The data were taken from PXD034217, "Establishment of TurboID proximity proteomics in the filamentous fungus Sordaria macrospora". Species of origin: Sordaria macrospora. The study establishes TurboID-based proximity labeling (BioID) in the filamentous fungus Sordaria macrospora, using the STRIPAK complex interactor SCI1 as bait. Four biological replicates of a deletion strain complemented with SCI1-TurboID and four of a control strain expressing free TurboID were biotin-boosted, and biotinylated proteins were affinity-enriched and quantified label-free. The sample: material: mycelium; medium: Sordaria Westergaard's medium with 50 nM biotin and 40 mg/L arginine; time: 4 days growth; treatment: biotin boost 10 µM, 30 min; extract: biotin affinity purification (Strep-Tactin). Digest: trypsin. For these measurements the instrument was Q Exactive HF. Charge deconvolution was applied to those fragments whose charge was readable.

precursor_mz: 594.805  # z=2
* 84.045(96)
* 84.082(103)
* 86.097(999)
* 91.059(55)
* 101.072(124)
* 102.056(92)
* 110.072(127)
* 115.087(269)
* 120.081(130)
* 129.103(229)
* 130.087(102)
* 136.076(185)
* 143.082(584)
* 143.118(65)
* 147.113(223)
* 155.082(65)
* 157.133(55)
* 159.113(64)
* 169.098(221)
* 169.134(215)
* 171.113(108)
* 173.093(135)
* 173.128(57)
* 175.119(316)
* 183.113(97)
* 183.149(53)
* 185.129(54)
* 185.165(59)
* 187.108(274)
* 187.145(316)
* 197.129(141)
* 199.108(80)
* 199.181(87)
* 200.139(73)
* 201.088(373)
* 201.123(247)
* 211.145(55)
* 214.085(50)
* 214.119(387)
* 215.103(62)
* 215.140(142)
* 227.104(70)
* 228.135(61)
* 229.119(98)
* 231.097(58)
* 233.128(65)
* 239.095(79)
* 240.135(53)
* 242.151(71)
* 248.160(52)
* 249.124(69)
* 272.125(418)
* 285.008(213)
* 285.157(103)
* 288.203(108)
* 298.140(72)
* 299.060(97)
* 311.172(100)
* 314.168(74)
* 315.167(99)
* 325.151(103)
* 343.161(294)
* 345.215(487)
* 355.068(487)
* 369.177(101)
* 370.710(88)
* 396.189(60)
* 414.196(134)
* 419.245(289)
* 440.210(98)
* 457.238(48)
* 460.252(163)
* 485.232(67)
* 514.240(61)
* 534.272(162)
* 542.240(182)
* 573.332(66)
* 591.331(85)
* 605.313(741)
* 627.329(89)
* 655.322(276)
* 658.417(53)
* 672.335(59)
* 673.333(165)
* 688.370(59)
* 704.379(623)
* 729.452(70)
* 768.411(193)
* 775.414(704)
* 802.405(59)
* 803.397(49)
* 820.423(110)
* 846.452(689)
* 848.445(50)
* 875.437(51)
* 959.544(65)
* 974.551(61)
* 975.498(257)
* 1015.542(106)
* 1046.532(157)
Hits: {"AAAEAAVADMLR": "confident"}
Calculated mass: 1187.5969 Da; Explained intensity: 50%; Source protein: fructose-2,6-bisphosphate 2-phosphatase (SMACR_08713, A0A8S8ZIY7); Species: Sordaria macrospora; Neutral mass: 1187.595 Da; Residues whose order the peaks leave open: none
Peak annotations:
175.119,y1+ +R
288.203,y2+ +L
419.245,y3+ +M
534.272,y4+ +D
605.313,y5+ +A
704.379,y6+ +V
775.414,y7+ +A
846.452,y8+ +A
975.498,y9+ +E
1046.532,y10+ +A
143.082,b2+ +AA
214.119,b3+ +A
343.161,b4+ +E
414.196,b5+ +A
485.232,b6+ +A
325.151,b4-H2O+
396.189,b5-H2O+
115.087,a2+
315.167,a4+
457.238,a6+
143.118,AV-CO internal
171.113,AV internal
173.093,AE-CO internal
201.088,AE internal
242.151,AAV internal
272.125,AAE internal
84.045,imm E-H2O
86.097,imm L/I
102.056,imm E